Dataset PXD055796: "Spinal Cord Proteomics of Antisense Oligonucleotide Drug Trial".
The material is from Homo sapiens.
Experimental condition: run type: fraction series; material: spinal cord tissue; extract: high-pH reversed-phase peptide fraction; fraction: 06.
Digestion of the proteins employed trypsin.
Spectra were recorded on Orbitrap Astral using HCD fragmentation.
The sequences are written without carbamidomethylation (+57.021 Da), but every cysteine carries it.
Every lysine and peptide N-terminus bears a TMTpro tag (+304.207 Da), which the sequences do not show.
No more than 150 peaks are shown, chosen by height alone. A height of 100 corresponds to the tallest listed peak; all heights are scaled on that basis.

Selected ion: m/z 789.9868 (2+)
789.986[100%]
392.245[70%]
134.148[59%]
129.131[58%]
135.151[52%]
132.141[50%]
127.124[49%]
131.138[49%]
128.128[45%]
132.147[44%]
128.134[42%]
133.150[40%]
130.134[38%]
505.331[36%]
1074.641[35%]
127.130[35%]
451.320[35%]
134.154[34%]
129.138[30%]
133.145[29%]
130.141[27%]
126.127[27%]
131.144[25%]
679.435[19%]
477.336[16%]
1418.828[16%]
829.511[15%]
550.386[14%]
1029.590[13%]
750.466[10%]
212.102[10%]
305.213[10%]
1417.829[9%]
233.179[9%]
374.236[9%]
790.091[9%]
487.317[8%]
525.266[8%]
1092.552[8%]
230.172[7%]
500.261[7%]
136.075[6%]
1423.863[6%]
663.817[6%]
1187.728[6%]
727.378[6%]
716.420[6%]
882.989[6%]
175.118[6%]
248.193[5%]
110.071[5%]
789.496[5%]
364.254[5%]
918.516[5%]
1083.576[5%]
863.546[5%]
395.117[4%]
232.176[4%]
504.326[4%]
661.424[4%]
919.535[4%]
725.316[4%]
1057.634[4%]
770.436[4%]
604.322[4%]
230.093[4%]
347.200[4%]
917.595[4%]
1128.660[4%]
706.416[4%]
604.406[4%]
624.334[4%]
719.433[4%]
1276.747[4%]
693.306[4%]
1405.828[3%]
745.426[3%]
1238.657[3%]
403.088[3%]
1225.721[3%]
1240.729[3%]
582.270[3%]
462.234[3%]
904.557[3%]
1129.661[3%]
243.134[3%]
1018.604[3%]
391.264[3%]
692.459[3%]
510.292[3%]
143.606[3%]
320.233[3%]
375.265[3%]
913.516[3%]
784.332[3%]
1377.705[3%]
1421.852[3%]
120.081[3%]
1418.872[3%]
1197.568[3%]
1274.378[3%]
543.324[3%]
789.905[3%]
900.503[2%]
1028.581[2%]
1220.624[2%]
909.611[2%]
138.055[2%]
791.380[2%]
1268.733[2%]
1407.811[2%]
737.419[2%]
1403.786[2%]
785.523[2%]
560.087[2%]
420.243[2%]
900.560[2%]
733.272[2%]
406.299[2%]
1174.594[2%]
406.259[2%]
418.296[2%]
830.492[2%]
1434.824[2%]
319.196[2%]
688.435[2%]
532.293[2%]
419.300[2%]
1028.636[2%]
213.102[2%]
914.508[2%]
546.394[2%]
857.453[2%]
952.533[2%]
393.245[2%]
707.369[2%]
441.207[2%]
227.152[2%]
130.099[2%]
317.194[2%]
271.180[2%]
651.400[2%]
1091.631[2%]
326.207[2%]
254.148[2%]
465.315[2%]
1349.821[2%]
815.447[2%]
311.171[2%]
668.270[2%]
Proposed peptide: SIPNLAEVK (99%)
Molecular formula: C59[13C]14H125N13[15N]4O20; Calculated monoisotopic mass: 1577.9638 Da; Intensity explained: 76%; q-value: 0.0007; Protein match: Protein deacetylase HDAC6 (HDAC6, Q9UBN7); Location: 43-51; Measured neutral mass: 1577.959 Da
Peak annotations: parent²⁺ 789.986, b1 392.245, reporter 134.148, reporter 129.131, reporter 135.151, reporter 132.141, reporter 127.124, reporter 131.138, reporter 128.128, reporter 132.147, reporter 128.134, reporter 133.150, reporter 130.134, b2 505.331, y7 1074.641, reporter 127.130, y1 451.320, reporter 134.154, reporter 129.138, reporter 133.145, reporter 130.141, reporter 126.127, reporter 131.144, y3 679.435, a2 477.336, b5 829.511, y2 550.386, b7 1029.590, y4 750.466, internal PN 212.102, intact tag 305.213, b2-H2O 487.317, internal PNLAE 525.266, y8 1187.728, b4 716.420, a1 364.254, y5 863.546, y3-H2O 661.424, y7-NH3 1057.634, b8 1128.660, internal PNLAEV 624.334, b8+i 1129.661, b6 900.560, b1+i 393.245